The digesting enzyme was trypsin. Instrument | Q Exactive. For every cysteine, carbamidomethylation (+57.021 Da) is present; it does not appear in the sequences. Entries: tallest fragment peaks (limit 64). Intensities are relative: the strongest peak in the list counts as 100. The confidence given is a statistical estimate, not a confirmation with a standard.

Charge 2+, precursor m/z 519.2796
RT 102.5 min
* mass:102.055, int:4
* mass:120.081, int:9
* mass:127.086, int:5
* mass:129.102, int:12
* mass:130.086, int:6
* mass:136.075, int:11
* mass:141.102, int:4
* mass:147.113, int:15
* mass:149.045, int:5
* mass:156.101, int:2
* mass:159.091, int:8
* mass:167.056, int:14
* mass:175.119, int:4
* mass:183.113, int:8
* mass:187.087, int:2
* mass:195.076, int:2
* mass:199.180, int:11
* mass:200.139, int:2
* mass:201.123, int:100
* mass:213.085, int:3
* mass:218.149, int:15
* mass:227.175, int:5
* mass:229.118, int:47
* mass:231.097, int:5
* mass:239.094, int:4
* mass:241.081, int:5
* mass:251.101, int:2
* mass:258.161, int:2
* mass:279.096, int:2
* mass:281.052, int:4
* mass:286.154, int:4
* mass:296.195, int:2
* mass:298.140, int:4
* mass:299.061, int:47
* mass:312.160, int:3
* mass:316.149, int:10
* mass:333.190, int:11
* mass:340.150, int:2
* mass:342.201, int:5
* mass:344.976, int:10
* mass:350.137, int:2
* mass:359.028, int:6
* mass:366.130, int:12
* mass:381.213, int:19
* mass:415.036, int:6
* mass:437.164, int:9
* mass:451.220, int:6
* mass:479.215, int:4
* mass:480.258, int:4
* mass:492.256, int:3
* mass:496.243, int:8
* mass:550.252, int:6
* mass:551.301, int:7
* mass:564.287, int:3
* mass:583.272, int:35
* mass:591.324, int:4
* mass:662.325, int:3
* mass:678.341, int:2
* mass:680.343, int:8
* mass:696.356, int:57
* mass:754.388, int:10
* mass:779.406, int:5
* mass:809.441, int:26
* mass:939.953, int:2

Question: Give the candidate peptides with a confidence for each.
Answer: DLILSDYAK
Conf.: high
Lower-ranked matches: n/a

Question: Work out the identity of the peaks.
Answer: 129.102 y1-H2O, 130.086 y1-NH3, 136.075 imm Y, 147.113 y1, 199.180 internal LI-CO, 200.139 y2-H2O, 201.123 a2, 218.149 y2, 227.175 internal LI, 229.118 b2, 251.101 internal DY-CO, 279.096 internal DY, 298.140 internal LSD-H2O, 316.149 internal LSD, 342.201 b3, 350.137 internal DYA, 366.130 internal SDY, 381.213 y3, 437.164 internal SDYA, 479.215 y4-NH3, 496.243 y4, 583.272 y5, 678.341 y6-H2O, 696.356 y6, 809.441 y7

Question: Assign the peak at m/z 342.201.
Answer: The peak at m/z 342.201 comes from b3, that is, the first 3 residues (DLI), charge 1+.

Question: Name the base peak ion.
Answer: The peak at m/z 201.123 belongs to a2, i.e. the first 2 residues (DL), charge 1+, minus CO.

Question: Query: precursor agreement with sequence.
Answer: Theoretical m/z = 519.2793, thus error = +0.5 ppm.

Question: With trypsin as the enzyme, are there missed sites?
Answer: Count: 0.